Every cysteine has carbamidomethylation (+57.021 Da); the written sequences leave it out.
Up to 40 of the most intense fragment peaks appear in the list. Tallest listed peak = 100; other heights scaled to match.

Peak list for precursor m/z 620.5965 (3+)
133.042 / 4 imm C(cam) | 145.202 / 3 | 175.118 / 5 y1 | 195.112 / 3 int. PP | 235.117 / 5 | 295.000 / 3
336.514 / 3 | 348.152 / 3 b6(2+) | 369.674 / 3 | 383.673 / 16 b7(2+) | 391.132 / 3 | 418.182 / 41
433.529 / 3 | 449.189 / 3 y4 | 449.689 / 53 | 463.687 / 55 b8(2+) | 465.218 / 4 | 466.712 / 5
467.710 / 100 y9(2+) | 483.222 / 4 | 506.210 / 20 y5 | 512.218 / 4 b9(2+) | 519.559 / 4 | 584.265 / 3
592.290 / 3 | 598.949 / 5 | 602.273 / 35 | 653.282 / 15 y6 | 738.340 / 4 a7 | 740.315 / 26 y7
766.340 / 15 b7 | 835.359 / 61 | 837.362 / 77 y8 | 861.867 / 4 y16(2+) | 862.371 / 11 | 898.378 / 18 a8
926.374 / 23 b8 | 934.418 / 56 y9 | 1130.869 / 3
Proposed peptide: HGRPCSACPPSFGGGCR
Probability correct: 99%
Matched intensity: 64%
Bond coverage: 10 of 16
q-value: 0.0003
Protein match: Cysteine-rich secretory protein LCCL domain-containing 1 (CRISPLD1, Q9H336)
Taxon: Homo sapiens
Observed mass: 1858.768 Da

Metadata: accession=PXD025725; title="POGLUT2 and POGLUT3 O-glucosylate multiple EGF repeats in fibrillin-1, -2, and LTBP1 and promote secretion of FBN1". The sample derives from Homo sapiens. Protein digestion was performed with trypsin. Fragmentation by HCD; spectra measured on Q Exactive.